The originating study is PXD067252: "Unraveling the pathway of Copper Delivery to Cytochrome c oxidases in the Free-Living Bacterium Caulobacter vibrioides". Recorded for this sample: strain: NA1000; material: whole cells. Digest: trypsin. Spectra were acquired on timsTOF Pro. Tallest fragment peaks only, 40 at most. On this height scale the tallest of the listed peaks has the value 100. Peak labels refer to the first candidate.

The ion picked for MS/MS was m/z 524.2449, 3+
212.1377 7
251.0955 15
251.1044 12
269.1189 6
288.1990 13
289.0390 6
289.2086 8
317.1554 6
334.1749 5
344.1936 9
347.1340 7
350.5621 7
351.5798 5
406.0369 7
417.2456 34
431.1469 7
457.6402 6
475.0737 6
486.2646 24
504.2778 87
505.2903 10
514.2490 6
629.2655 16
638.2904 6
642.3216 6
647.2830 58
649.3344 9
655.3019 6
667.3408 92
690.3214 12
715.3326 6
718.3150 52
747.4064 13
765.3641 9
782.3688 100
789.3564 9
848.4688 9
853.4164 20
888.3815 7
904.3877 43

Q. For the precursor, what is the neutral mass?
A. Neutral mass = 3 × (m/z − 1.00728) = 1569.713 Da.

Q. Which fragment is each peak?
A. y3 = 417.2456, y4 = 504.2778, y5 = 667.3408, y5^2+ = 334.1749, y6 = 782.3688, b3 = 344.1936, b6 = 647.2830, b7 = 718.3150, b8 = 789.3564, b9 = 904.3877, y4-H2O = 486.2646, y5-H2O = 649.3344, b5-H2O = 514.2490, b6-H2O = 629.2655, a7 = 690.3214, internal YS = 251.1044

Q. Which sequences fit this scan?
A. KSQMGDAADYSEIR [0.99]

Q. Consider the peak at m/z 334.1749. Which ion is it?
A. The ion observed at m/z 334.1749 is y5^2+. It represents the last 5 residues (YSEIR), charge 2+.

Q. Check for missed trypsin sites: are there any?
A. The number of missed sites is 1: after K1.

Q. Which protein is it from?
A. Probable transcriptional regulatory protein CCNA_03352 (CCNA_03352, B8H462), residues 72 to 85.

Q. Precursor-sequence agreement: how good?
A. The calculated m/z equals 524.2437; accordingly, the error equals +2.3 ppm.